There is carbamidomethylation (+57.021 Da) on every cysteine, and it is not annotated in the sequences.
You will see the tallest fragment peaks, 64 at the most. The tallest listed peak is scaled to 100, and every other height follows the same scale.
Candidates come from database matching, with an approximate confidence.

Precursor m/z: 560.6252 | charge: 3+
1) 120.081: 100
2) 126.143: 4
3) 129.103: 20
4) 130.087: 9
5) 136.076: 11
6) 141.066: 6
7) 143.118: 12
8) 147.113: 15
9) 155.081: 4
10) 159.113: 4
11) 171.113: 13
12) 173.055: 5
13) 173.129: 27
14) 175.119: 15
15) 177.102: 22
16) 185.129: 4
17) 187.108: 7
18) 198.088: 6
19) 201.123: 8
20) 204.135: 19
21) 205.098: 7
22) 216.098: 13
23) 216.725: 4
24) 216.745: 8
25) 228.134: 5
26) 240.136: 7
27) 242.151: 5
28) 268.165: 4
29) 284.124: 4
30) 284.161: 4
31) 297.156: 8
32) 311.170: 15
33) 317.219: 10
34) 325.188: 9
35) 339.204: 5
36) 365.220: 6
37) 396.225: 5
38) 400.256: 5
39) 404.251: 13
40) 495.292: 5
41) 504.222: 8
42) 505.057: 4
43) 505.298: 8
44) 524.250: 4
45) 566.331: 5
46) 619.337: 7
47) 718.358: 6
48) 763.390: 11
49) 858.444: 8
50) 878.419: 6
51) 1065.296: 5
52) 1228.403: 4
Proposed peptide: LGASVVGFADGSNTSLGK - very high, 99%
Monoisotopic mass: 1678.8526 Da
Matched intensity: 70%
Backbone bonds with an ion: 10 of 17
Protein: Aspartate carbamoyltransferase catalytic subunit (pyrB, B4F2M2)
Protein positions: 67-84
Order not shown by the fragments: L1-G2, S4-A9, G11-S12
Peak assignments: 120.08 imm. F | 173.13 int. SL-CO | 177.10 int. GF-CO | 129.10 y1-H2O | 204.14 y2 | 147.11 y1 | 311.17 b4-H2O | 404.25 y4 | 171.11 b2 | 216.10 int. NT | 143.12 a2 | 763.39 y8 | 317.22 y3 | 130.09 y1-NH3 | 201.12 int. SL | 505.30 y5 | 619.34 y6 | 205.10 int. GF | 187.11 y2-NH3 | 878.42 y9 | 198.09 int. NT-H2O | 173.06 int. DG | 566.33 b7-H2O | 242.15 b3 | 159.11 y3^2

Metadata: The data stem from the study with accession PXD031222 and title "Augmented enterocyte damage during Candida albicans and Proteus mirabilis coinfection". The study covers Candida albicans and Proteus mirabilis HI4320. Sample conditions: strain: HI4320; medium: KBM cell culture medium; treatment: none (unconditioned medium); time: 5 h. Protein digestion was performed with trypsin. Analysis was carried out on Q Exactive HF.